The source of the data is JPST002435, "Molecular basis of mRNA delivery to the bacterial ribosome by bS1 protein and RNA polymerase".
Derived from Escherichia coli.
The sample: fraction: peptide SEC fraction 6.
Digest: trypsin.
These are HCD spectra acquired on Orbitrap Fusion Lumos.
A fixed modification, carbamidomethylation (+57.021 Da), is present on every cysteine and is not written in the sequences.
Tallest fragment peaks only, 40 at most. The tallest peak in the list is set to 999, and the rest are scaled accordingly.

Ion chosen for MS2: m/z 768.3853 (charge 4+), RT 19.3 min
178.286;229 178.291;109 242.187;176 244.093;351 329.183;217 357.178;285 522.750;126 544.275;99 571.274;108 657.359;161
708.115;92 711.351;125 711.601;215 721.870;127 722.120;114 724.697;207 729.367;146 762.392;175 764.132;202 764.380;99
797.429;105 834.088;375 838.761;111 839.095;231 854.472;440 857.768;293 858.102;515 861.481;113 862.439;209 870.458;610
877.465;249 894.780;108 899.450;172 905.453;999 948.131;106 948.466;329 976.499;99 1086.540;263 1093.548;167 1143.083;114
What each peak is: y20^2 (976.50); y22^2 (1086.54); y22^3 (724.70); y23^2 (1143.08); y23^3 (762.39); y25^3 (834.09); y26^3 (857.77); y27^3 (905.45); y29^4 (721.87); b3 (244.09); b4 (357.18); b6 (571.27); b9 (899.45); a4 (329.18); p-NH3^4 (764.13); y29^4 isotope (722.12); p-NH3^4 isotope (764.38); y26^3 isotope (858.10)
Candidates:
- DAGIE(me)ASQIGYVNAHGTSTPAGDKAEAQAVK | 40%
Measured neutral mass: 3069.512 Da